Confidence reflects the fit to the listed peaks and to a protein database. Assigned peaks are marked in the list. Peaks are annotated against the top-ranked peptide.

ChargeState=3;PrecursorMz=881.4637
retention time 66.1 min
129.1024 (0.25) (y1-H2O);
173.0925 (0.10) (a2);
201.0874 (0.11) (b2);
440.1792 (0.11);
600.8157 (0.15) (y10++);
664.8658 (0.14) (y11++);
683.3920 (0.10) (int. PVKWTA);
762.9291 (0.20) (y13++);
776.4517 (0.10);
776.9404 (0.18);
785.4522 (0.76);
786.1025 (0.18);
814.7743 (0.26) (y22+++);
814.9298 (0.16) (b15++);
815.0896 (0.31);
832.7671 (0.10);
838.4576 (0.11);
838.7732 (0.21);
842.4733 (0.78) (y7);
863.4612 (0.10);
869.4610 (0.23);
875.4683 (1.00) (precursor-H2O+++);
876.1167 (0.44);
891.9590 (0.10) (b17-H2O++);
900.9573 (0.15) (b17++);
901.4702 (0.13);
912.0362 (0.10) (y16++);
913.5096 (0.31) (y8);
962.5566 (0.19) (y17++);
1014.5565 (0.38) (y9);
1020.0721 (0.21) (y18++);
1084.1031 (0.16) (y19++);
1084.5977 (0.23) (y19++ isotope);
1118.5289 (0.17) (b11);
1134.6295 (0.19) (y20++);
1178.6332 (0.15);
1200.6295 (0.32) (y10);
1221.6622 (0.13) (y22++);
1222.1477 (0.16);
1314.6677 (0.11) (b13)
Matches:
1. EASSTQDTGKLPVKWTAPEALREK (firm, 99%)
Formula: C115H188N32O39
Calculated mass: 2641.3711 Da
Matched intensity: 65%
Protein: Tyrosine-protein kinase CSK (CSK, P41240)
Species: Homo sapiens

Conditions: organism=Homo sapiens. Sample details: material: cultured breast cancer cells. For digestion, trypsin was used. Fragmentation method: HCD.